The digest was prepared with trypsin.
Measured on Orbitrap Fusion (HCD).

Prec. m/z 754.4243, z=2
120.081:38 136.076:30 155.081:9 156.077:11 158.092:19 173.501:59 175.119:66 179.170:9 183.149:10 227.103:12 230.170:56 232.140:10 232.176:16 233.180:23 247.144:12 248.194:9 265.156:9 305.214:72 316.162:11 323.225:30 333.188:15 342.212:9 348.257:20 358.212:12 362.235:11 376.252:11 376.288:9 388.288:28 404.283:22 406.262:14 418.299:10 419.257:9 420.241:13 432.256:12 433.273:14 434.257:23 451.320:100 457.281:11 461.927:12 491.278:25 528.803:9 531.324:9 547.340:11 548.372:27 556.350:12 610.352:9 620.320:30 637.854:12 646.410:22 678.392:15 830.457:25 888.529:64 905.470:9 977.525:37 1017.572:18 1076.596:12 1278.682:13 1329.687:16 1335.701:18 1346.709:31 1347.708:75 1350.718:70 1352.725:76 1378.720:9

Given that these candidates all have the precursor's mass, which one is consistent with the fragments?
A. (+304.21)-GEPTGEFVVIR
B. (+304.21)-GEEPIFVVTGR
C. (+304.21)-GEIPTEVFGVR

B = (+304.21)-GEEPIFVVTGR.

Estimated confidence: near certain, 99%
Peak assignments: [(175.119, "y1"), (232.140, "y2"), (333.188, "y3"), (432.256, "y4"), (531.324, "y5"), (678.392, "y6"), (888.529, "y8"), (1017.572, "y9"), (362.235, "b1"), (491.278, "b2"), (620.320, "b3"), (830.457, "b5"), (977.525, "b6"), (1076.596, "b7"), (158.092, "y1-17"), (316.162, "y3-17"), (358.212, "internal PIF"), (457.281, "internal PIFV"), (556.350, "internal PIFVV"), (120.081, "imm. F"), (305.214, "tag ion")]